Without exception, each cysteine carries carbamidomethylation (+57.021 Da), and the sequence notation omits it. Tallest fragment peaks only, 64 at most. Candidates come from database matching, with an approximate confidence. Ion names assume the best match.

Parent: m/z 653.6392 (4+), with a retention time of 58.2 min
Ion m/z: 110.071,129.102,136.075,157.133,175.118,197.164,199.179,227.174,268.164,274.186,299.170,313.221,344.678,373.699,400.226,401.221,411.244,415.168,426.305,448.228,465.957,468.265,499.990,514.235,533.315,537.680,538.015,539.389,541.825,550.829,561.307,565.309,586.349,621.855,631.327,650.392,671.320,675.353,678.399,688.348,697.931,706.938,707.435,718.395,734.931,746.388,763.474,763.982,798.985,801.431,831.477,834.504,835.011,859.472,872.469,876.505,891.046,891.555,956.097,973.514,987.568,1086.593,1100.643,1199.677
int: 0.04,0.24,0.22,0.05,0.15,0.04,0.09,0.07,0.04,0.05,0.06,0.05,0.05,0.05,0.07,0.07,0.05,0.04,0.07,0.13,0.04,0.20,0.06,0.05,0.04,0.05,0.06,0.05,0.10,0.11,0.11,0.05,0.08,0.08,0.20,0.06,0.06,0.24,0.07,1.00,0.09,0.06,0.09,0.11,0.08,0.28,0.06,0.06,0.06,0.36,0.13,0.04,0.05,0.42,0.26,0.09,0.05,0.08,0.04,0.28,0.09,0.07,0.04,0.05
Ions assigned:
mz,ion
175.118,y1 +R
274.186,y2 +V
411.244,y3 +H
468.265,y4 +G
631.327,y5 +Y
688.348,y6 +G
344.678,y6++
801.431,y7 +I
401.221,y7++
872.469,y8 +A
973.514,y9 +T
1086.593,y10 +L
1199.677,y11 +L
448.228,b4
561.307,b5 +L
675.353,b6 +N
746.388,b7 +A
373.699,b7++
859.472,b8 +L
987.568,b9 +K
1100.643,b10 +I
550.829,b10++
586.349,b11++ +A
650.392,b12++ +K
706.938,b13++ +L
763.474,b14++ +L
671.320,y6-NH3
541.825,b10-H2O++
697.931,b13-H2O++
533.315,a5
718.395,a7
831.477,a8
199.179,int(LL-CO)
227.174,int(LL)
299.170,int(LNA)
313.221,int(ALK)
415.168,int(GYGH)
426.305,int(ALKI)
110.071,imm. H
136.075,imm. Y
707.435,b13++ 13C
763.982,b14++ 13C
Hits:
1. RGAYLNALKIAKLLLTAIGYGHVR, confident
Chemical formula: C121H203N35O29 | Calculated monoisotopic mass: 2610.5486 Da | Mass error: -8.0 ppm | Explained intensity: 80% | Bonds covered: 20 of 23

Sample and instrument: The material is from Homo sapiens. Cleavage enzyme: trypsin. The fragmentation method was HCD.